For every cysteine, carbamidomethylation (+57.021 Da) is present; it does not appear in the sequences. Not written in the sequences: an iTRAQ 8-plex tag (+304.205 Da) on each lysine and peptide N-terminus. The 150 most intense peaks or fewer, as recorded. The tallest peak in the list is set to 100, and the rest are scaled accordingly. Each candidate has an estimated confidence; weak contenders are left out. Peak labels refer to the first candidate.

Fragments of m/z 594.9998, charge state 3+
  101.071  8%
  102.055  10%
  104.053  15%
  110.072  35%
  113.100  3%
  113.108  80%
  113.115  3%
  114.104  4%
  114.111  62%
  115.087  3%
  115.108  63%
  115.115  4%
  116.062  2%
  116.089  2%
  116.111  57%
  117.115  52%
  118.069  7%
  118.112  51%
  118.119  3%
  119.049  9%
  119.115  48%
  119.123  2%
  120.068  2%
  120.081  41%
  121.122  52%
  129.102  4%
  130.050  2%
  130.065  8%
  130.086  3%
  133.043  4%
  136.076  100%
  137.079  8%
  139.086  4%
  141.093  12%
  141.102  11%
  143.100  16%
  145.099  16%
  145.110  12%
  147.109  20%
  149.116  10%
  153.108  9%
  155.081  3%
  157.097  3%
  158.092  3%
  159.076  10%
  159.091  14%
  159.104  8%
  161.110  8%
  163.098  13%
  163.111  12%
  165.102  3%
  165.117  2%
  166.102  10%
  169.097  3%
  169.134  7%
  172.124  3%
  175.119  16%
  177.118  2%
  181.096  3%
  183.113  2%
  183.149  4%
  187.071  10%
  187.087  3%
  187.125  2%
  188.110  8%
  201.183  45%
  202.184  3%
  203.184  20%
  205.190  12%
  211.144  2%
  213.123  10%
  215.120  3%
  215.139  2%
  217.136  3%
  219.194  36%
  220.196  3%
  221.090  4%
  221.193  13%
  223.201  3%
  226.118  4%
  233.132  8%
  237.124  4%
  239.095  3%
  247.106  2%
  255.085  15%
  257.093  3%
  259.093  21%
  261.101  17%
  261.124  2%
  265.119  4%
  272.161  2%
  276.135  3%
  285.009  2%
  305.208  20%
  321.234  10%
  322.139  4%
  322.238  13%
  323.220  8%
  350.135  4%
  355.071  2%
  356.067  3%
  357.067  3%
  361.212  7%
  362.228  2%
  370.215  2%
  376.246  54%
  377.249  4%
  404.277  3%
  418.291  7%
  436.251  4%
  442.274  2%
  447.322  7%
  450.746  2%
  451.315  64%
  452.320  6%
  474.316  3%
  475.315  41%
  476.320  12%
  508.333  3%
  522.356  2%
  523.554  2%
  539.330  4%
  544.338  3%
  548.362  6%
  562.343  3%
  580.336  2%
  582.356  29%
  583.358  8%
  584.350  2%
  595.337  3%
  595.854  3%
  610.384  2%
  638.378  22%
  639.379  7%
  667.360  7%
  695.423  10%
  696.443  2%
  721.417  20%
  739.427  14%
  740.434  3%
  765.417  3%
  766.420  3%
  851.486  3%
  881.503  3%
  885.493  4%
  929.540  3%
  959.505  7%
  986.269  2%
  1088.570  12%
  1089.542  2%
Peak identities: immonium E at 102.055, immonium M at 104.053, tag reporter at 113.108, tag reporter at 113.115, tag reporter at 114.104, tag reporter at 114.111, tag reporter at 115.108, tag reporter at 115.115, tag reporter at 116.111, tag reporter at 117.115, tag reporter at 118.112, tag reporter at 118.119, tag reporter at 119.115, tag reporter at 121.122, immonium Y at 136.076, immonium Y+i at 137.079, int. TYG at 322.139, int. YGE at 350.135, b1 at 376.246, b1+i at 377.249, a2 at 447.322, y1 at 451.315, y1+i at 452.320, b2 at 475.315, b2+i at 476.320, y2 at 582.356, y2+i at 583.358, a3 at 610.384, b3 at 638.378, b3+i at 639.379, b4-H2O at 721.417, b4 at 739.427, b4+i at 740.434, y5 at 881.503, b6 at 959.505
Match: AVYTYGELMK (confident, 99%)
PTMs: only the fixed ones | Calculated monoisotopic mass: 1781.9847 Da | Backbone bonds with an ion: 8 of 9 | Protein match: Uncharacterized protein (PCOR1329_LOCUS59062, A0ABN9VM63) | Location: 175-184 | Neutral mass: 1781.978 Da | Order not shown by the fragments: E7-L8

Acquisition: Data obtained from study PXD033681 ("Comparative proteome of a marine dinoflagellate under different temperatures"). Species sampled: Prorocentrum donghaiense. The sample: material: cells; medium: K medium in filtered seawater (30 psu); itraq mix: 19, 22, 25 and 28 °C, two biological replicates each. The sample was digested using trypsin. Setup: Q Exactive, HCD.